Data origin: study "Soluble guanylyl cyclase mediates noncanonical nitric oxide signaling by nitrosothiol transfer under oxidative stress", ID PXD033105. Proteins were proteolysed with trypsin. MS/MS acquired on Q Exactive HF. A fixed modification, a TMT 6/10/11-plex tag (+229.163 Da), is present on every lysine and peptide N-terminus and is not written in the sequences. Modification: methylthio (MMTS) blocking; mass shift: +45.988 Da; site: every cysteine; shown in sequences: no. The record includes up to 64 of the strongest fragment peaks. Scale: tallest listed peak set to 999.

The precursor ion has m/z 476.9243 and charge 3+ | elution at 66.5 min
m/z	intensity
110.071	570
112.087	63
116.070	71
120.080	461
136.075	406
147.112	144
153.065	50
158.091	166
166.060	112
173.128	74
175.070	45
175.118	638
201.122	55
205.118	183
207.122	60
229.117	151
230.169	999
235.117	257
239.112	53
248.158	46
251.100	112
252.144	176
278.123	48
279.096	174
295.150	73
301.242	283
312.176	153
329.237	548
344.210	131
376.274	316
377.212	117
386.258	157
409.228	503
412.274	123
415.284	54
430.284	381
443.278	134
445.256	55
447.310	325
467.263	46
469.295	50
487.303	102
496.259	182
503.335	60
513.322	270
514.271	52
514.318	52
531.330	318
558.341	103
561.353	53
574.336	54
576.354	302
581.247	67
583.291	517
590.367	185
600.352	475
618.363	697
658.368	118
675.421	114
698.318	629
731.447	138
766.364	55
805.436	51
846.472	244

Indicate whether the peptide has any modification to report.
No reportable modification.

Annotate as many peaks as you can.
175.118 [y1 +R]; 312.176 [y2 +H]; 409.228 [y3 +P]; 205.118 [y3²⁺]; 496.259 [y4 +S]; 583.291 [y5 +S]; 698.318 [y6 +D]; 329.237 [b1 +V]; 430.284 [b2 +T]; 531.330 [b3 +T]; 618.363 [b4 +S]; 731.447 [b5 +L]; 846.472 [b6 +D]; 158.091 [y1-NH3]; 295.150 [y2-NH3]; 412.274 [b2-H2O]; 513.322 [b3-H2O]; 600.352 [b4-H2O]; 301.242 [a1]; 503.335 [a3]; 590.367 [a4]; 173.128 [internal SL-CO]; 175.070 [internal SS]; 201.122 [internal SL]; 207.122 [internal PH-CO]; 229.117 [internal LD]; 235.117 [internal PH]; 110.071 [immonium H]; 112.087 [immonium R-NH3]; 230.169 [whole tag]

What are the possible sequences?
VTTSLDSSPHR
Reliability: confident

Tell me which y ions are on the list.
y1, y2, y3, y4, y5 and y6.

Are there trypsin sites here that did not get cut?
Missed cleavages: none.